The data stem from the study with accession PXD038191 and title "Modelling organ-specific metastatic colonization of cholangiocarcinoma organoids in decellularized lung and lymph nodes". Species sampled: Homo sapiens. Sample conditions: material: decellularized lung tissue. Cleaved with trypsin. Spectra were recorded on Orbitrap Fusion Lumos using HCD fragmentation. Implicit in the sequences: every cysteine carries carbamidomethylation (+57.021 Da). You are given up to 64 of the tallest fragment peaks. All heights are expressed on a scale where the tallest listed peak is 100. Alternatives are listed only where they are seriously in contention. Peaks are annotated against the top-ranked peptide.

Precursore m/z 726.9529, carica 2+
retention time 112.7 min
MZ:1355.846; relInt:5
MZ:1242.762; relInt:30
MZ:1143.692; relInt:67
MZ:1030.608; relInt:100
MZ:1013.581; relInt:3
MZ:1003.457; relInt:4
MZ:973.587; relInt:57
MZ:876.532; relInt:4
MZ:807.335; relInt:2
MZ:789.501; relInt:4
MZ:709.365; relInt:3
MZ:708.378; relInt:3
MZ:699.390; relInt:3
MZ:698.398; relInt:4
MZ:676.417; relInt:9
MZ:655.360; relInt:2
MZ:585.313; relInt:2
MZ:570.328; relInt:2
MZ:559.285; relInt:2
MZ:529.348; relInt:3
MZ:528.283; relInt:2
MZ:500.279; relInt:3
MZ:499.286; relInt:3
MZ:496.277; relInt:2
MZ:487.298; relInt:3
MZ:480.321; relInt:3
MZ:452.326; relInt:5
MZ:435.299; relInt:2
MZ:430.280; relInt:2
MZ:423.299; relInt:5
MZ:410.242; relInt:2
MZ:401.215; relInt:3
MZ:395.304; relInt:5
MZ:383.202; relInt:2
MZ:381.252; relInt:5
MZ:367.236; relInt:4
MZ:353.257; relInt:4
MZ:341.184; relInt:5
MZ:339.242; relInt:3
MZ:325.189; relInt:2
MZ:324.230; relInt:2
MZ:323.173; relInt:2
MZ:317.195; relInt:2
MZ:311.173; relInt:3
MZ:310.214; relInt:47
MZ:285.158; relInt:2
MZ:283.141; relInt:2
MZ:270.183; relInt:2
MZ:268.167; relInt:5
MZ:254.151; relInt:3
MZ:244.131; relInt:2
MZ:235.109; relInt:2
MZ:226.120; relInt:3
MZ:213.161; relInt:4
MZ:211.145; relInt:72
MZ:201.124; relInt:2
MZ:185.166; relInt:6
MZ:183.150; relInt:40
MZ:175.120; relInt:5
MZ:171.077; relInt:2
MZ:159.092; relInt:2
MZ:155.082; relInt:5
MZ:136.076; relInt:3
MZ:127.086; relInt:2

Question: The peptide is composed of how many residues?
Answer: Length: 14 residues.

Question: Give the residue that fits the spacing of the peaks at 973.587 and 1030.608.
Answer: Gap 57.021: glycine (G), residue mass 57.021.

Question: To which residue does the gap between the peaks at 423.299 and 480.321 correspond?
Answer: Difference 57.022, in line with glycine (G) (residue mass 57.021).

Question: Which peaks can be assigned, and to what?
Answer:
| m/z | ion |
|---|---|
| 175.120 | y1 +R |
| 317.195 | y3 +AA |
| 430.280 | y4 +L |
| 529.348 | y5 +V |
| 676.417 | y6 +F |
| 789.501 | y7 +L |
| 876.532 | y8 +S |
| 973.587 | y9 +P |
| 487.298 | y9(2+) |
| 1030.608 | y10 +G |
| 1143.692 | y11 +L |
| 1242.762 | y12 +V |
| 1355.846 | y13 +L |
| 211.145 | b2 +PL |
| 310.214 | b3 +V |
| 423.299 | b4 +L |
| 480.321 | b5 +G |
| 1013.581 | y10-NH3 |
| 183.150 | a2 |
| 395.304 | a4 |
| 452.326 | a5 |
| 127.086 | internal GP-CO |
| 155.082 | internal GP |
| 185.166 | internal LV-CO |
| 201.124 | internal SL |
| 213.161 | internal LV |
| 268.167 | internal LGP |
| 270.183 | internal VLG |
| 367.236 | internal VLGP |

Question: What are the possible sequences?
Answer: {"PLVLGPSLFVLAAR": "high"}

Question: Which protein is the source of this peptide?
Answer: Leucine-rich repeat LGI family member 4 (LGI4, Q8N135), residues 273 to 286.

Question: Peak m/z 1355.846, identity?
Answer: mz=1355.846; ion=y13; description=the last 13 residues (LVLGPSLFVLAAR), charge 1+

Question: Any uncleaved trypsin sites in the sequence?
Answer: None.